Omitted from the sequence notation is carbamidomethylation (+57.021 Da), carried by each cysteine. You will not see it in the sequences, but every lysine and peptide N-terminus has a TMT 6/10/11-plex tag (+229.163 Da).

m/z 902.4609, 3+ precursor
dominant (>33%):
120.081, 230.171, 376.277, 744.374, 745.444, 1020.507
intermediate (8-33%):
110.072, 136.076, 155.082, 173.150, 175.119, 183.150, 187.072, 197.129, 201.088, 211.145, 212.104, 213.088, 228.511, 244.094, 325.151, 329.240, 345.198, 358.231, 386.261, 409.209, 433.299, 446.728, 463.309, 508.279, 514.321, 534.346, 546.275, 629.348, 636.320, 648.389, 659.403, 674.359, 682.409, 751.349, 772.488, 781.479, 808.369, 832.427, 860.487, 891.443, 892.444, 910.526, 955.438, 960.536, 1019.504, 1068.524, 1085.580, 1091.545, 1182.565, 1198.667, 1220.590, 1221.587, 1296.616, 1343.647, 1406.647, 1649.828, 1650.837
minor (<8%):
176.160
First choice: GVQDDFQAEADQVLTNPNTGK (very high, 98%)
Theoretical neutral mass: 2704.3710 Da
Precursor error: -3.7 ppm
Explained intensity: 39%
Backbone bonds with an ion: 12 of 20
Observed mass: 2704.361 Da
Order taken from the database: G1-V2, A8-L14, T15-N16
Fragment annotation: 120.081 is immonium F, 230.171 is tag ion, 376.277 is y1, 386.261 is b2, 433.299 is y2, 514.321 is b3, 534.346 is y3, 629.348 is b4, 648.389 is y4, 744.374 is b5, 745.444 is y5, 891.443 is b6, 960.536 is y7, 1019.504 is b7

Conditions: Sample source (organism): Saccharomyces cerevisiae. The study asks which nuclear proteins change in abundance in the earliest stages of replicative aging in budding yeast. Nuclei from young daughter cells (about 0-2 generations) and moderately aged mother cells (about 6-7 generations) from mini-chemostat aging devices were compared by TMT proteomics, with 5 biological replicates per group multiplexed together. Experimental condition: strain: BY4743 (diploid); material: isolated nuclei. Cleaved with trypsin. The mass spectrometer was Q Exactive.